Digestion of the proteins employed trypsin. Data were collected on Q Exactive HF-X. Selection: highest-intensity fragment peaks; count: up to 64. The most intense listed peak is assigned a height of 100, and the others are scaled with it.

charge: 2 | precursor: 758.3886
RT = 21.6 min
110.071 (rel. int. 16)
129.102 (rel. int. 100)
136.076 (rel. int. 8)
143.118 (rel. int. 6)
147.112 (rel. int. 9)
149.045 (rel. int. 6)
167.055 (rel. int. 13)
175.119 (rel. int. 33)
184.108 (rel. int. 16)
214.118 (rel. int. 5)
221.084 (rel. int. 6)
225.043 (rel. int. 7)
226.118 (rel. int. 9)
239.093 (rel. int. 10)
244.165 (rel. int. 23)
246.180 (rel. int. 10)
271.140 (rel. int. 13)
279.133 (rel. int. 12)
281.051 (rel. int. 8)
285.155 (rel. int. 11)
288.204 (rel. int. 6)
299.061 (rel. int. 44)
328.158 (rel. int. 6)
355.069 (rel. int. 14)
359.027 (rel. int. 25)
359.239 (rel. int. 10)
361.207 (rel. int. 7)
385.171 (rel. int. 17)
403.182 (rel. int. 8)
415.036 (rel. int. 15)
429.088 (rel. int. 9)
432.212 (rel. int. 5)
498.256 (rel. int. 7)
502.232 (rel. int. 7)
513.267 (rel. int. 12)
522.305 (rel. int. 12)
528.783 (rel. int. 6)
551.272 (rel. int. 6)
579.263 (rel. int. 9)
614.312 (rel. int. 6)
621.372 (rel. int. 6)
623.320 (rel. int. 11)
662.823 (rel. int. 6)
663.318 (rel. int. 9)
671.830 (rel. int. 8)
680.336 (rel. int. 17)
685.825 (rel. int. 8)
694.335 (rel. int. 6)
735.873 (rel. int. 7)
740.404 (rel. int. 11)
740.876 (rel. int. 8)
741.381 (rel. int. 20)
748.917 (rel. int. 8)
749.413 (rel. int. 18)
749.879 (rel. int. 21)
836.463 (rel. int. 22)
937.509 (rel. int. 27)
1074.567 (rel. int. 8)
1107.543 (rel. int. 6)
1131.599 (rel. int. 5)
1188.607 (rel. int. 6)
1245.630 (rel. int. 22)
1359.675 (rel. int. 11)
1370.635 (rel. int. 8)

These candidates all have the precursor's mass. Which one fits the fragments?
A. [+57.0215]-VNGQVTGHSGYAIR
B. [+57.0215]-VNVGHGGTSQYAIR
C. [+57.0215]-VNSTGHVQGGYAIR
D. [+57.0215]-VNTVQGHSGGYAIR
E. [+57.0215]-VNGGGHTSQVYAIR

Option E.

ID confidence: high, 85%
Peak labels:
175.119  y1
288.204  y2
359.239  y3
522.305  y4
621.372  y5
836.463  y7
937.509  y8
1074.567  y9
1131.599  y10
1188.607  y11
1245.630  y12
623.320  y12²⁺
1359.675  y13
680.336  y13²⁺
271.140  b2
328.158  b3
579.263  b6
528.783  y9-H2O²⁺
614.312  y12-H2O²⁺
671.830  y13-NH3²⁺
662.823  b13-NH3²⁺
129.102  a1
551.272  a6
749.879  prec-NH3²⁺
110.071  imm(H)
136.076  imm(Y)